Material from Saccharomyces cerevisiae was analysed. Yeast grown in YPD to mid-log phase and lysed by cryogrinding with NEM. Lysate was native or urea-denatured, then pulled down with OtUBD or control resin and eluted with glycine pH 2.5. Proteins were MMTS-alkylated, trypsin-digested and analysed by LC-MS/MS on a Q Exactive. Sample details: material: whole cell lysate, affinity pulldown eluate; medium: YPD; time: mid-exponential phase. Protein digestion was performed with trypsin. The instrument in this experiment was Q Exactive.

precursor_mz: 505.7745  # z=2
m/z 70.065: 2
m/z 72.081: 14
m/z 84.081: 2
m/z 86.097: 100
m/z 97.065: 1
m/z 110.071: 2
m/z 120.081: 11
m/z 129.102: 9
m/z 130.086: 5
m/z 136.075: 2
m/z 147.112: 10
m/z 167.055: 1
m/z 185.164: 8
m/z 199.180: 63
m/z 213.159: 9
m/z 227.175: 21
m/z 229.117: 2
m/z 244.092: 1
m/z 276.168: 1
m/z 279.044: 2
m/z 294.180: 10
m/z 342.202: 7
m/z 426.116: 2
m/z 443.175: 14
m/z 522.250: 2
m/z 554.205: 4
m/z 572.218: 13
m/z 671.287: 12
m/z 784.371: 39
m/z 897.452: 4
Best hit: LILVEC[Methylthio]FK, confident
PTMs: methylthio (MMTS) blocking on C6; Formula: C47H79N9O11S2; Bonds covered: 7 of 7; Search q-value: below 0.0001; Protein's organism: Saccharomyces cerevisiae; Order taken from the database: none
Assigned peaks: 72.081: V immonium | 84.081: K-NH3 immonium | 86.097: L/I immonium | 120.081: F immonium | 129.102: y1-H2O+ | 130.086: y1-NH3+ | 147.112: y1+ | 185.164: int(LV-CO) | 199.180: a2+ | 213.159: int(LV) | 227.175: b2+ | 229.117: int(VE) | 276.168: y2-H2O+ | 279.044: int(EC[Methylthio]) | 294.180: y2+ | 342.202: int(LVE) | 426.116: int(EC[Methylthio]F) | 443.175: y3+ | 554.205: y4-H2O+ | 572.218: y4+ | 671.287: y5+ | 784.371: y6+ | 897.452: y7+